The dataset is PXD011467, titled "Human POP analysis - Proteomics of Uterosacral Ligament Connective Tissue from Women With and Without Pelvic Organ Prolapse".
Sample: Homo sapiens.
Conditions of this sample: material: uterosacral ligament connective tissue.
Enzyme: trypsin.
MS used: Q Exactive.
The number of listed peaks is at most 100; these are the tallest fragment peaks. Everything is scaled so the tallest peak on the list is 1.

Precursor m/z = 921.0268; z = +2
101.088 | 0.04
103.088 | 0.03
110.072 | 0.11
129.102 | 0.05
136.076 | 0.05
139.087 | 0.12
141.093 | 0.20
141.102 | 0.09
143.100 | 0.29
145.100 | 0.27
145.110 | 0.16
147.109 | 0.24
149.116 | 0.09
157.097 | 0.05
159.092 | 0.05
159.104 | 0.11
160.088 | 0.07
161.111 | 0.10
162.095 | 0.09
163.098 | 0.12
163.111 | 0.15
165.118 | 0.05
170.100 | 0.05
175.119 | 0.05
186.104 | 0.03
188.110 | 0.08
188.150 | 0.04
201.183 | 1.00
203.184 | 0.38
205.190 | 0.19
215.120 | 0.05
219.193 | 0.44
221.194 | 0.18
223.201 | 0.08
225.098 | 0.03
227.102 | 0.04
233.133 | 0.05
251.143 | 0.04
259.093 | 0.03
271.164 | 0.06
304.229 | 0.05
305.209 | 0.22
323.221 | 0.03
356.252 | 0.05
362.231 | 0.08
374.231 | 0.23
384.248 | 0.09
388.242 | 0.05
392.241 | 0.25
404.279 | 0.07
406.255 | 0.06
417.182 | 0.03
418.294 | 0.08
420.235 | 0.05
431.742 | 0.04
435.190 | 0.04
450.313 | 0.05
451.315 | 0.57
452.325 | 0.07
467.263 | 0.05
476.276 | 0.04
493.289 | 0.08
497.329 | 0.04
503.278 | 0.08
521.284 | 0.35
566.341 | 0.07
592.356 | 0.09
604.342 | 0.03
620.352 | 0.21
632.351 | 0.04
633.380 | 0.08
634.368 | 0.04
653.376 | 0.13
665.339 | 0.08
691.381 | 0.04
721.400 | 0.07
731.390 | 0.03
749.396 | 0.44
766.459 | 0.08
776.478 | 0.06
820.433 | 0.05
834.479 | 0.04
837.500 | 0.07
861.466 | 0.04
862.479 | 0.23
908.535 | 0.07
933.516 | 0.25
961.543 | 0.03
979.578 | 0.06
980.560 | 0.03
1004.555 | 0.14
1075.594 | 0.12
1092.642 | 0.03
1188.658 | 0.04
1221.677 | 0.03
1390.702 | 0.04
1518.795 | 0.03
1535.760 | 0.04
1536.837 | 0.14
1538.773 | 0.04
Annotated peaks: 451.315 y1, 566.341 y2, 653.376 y3, 766.459 y4, 837.500 y5, 908.535 y6, 979.578 y7, 1092.642 y8, 1221.677 y9, 392.241 b1, 521.284 b2, 620.352 b3, 749.396 b4, 862.479 b5, 933.516 b6, 1004.555 b7, 1075.594 b8, 1188.658 b9, 961.543 y7-H2O, 503.278 b2-H2O, 731.390 b4-H2O, 493.289 a2, 592.356 a3, 721.400 a4, 834.479 a5, 305.209 whole tag
Leading candidate: (+304.21)-SEVELAAALSDK(+304.21) - 99%
PTMs: an iTRAQ 8-plex tag on the N-terminus and an iTRAQ 8-plex tag on K12
Monoisotopic mass: 1840.0403 Da
Precursor error: -0.7 ppm
Matched intensity: 34%
Bond coverage: 11 of 11
From protein: Lamin-B2 (LMNB2, Q03252)
Taxon: Homo sapiens
Observed mass: 1840.039 Da